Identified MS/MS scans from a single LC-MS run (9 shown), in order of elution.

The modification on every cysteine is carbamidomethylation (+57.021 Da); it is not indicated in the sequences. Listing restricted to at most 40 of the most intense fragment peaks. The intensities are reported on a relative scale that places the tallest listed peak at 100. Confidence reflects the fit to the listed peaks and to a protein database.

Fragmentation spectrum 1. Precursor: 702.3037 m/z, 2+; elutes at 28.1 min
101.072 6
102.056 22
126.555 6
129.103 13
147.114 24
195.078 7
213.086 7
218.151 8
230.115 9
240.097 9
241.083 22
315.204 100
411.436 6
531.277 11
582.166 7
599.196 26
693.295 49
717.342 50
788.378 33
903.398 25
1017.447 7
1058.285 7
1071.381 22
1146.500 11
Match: QEENDAGETDPAK
Chance of being right: 99%
Source protein: Non-SMC condensin I complex, subunit G (Ncapg, E9PWG6)
Protein positions: 676-688
Annotated peaks: {"a1": 101.072, "Imm-E": 102.056, "y1-H2O": 129.103, "y1": 147.114, "int(DP)": 213.086, "y2": 218.151, "a2": 230.115, "b2-H2O": 240.097, "b2-NH3": 241.083, "y3": 315.204, "y5": 531.277, "b5-NH3": 599.196, "p-H2O++": 693.295, "y7": 717.342, "y8": 788.378, "y9": 903.398, "y10": 1017.447, "b10-H2O": 1071.381, "y11": 1146.500}

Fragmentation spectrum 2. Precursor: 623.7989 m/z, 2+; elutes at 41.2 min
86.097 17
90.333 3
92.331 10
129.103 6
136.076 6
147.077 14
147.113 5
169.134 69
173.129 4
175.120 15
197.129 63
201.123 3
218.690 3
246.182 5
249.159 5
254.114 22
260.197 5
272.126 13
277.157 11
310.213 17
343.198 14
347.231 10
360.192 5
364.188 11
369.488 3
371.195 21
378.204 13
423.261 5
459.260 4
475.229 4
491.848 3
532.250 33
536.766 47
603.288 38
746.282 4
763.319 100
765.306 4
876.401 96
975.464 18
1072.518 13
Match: SSPVQQGPGM(ox)SR
Chance of being right: 90%
Source protein: Frmpd3 (Frmpd3, A0A3G0YW97)
Protein positions: 1292-1303
Annotated peaks: {"a2": 147.077, "y1": 175.120, "b3-H2O": 254.114, "b3": 272.126, "a4": 343.198, "b4": 371.195, "y10++": 536.766, "y8": 876.401, "y9": 975.464, "y10": 1072.518}

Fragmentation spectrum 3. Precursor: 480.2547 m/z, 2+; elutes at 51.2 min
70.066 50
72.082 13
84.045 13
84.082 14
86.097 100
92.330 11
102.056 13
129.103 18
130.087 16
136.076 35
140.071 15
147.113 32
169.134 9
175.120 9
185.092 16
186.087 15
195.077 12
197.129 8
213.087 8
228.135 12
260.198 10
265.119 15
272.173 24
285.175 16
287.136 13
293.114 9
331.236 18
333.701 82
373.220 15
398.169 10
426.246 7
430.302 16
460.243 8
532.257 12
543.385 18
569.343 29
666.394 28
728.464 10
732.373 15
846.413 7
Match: INSIMEPR
Chance of being right: 99%
Source protein: Unconventional myosin-Ig (Myo1g, Q5SUA5)
Protein positions: 377-384
Annotated peaks: {"Imm-P": 70.066, "Imm-E-H2O": 84.045, "Imm-L/I": 86.097, "Imm-E": 102.056, "y1": 175.120, "b2": 228.135, "y2": 272.173, "y4": 532.257, "y6": 732.373, "y7": 846.413}

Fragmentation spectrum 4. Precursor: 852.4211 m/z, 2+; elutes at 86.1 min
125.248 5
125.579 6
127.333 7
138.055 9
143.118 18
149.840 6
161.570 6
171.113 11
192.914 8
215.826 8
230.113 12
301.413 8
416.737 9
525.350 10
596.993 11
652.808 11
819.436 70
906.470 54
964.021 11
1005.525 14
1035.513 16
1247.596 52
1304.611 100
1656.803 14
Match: GITQGPDESPSAFLER
Chance of being right: 90%
Annotated peaks: {"a2": 143.118, "b2": 171.113, "int(TQ)": 230.113, "y12++": 652.808, "y7": 819.436, "y8": 906.470, "y9": 1035.513, "y11": 1247.596, "y12": 1304.611}

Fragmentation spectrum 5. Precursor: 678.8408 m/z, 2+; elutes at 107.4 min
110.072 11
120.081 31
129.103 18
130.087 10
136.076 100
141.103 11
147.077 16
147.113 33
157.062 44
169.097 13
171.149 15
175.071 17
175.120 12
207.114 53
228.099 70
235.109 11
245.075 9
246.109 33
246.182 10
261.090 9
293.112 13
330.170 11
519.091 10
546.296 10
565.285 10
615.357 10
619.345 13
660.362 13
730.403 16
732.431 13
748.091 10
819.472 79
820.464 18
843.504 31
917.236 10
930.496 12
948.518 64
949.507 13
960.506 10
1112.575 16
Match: SSAYESLMEIVK
Chance of being right: 99%
Source protein: Importin subunit beta-1 (Kpnb1, P70168)
Protein positions: 526-537
Annotated peaks: {"y1-H2O": 129.103, "y1-NH3": 130.087, "Imm-Y": 136.076, "a2": 147.077, "y1": 147.113, "b2-H2O": 157.062, "b2": 175.071, "int(AY-CO)": 207.114, "b3-H2O": 228.099, "int(AY)": 235.109, "b3": 246.109, "y2": 246.182, "int(ME)": 261.090, "int(YE)": 293.112, "y5": 619.345, "y6": 732.431, "y7": 819.472, "y8-H2O": 930.496, "y8": 948.518}

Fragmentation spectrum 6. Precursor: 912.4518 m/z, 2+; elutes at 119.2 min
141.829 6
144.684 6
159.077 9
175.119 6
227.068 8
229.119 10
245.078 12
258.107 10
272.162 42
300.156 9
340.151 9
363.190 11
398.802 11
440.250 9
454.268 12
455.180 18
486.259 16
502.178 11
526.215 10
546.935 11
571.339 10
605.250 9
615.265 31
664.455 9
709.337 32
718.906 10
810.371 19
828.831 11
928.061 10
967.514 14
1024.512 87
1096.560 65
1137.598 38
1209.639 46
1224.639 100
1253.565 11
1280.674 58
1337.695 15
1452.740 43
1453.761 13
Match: EDIDAAIETYNLLSEK
Chance of being right: 90%
Source protein: Ribonucleoside-diphosphate reductase large subunit (Rrm1, P07742)
Protein positions: 181-196
Annotated peaks: {"b2-H2O": 227.068, "b2": 245.078, "int(IDA)": 300.156, "b3-H2O": 340.151, "y3": 363.190, "b4-H2O": 455.180, "b5-H2O": 526.215, "b6": 615.265, "y8": 967.514, "y9": 1096.560, "y10": 1209.639, "y11": 1280.674}
Looks chimeric with: TGIVDISILTTGMSATSR, 2+, precursor 911.99. Ions: b2 159.077, y1 175.119, b3 272.162, b5 486.259, y7 709.337, y10 1024.512, y11 1137.598, y14 1452.740

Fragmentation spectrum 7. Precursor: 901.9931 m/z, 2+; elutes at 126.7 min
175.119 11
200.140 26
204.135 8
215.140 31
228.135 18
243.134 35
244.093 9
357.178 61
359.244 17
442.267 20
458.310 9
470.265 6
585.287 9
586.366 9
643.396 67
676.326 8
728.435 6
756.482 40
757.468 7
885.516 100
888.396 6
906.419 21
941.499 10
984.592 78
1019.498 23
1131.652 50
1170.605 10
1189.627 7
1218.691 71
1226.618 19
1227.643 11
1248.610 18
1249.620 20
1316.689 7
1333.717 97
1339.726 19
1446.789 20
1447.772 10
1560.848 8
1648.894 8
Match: LENIDSFVELGQVALR
Chance of being right: 99%
Source protein: Nicastrin (Ncstn, P57716)
Protein positions: 355-370
Annotated peaks: {"y1": 175.119, "int(NI-CO)": 200.140, "a2": 215.140, "int(NI)": 228.135, "b2": 243.134, "int(EN)": 244.093, "b3": 357.178, "y3": 359.244, "a4": 442.267, "y4": 458.310, "b4": 470.265, "b5": 585.287, "y5": 586.366, "y6": 643.396, "y7": 756.482, "y8": 885.516, "y9": 984.592, "y10": 1131.652, "y11": 1218.691, "y12-NH3": 1316.689, "y12": 1333.717, "y13": 1446.789, "y14": 1560.848}
Looks chimeric with: RVQQMIGQIDGLITQLETTQQDGK, 3+, precursor 900.81. Ions: y2 204.135, y6 676.326, y8 906.419, b8 941.499, y9 1019.498, y11 1248.610, b12 1339.726

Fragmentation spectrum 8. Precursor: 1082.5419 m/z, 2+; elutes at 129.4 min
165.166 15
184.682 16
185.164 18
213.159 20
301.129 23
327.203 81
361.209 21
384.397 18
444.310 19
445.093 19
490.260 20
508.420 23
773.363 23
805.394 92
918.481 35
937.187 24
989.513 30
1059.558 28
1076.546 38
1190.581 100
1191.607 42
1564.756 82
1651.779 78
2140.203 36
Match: LVNWSCTLNSAISDIEVDK
Chance of being right: 99%
Source protein: Valine--tRNA ligase (Vars1, Q9Z1Q9)
Protein positions: 473-491
Annotated peaks: {"a2": 185.164, "b2": 213.159, "int(NW)": 301.129, "b3": 327.203, "y3": 361.209, "y7": 805.394, "y8": 918.481, "y9": 989.513, "y10": 1076.546, "y11": 1190.581, "y14": 1564.756, "y15": 1651.779}

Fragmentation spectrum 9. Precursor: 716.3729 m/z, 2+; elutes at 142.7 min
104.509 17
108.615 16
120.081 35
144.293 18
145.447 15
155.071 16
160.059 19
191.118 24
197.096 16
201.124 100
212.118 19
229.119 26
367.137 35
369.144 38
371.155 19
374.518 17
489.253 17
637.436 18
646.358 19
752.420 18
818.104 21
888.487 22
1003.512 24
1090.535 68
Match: DLLSDLEQEITR
Chance of being right: 90%
Source protein: mRNA export factor GLE1 (Gle1, Q8R322)
Protein positions: 322-333
Annotated peaks: {"a2": 201.124, "b2": 229.119, "y5": 646.358, "y7": 888.487, "y8": 1003.512, "y9": 1090.535}

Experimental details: The biological source of the sample is Mus musculus. Sample conditions: strain: EL4; tumor type: T cell lymphoma; extract: membrane-enriched fraction. Enzyme used for proteolysis: trypsin. The fragmentation method was HCD, and the measurements were made on Q Exactive.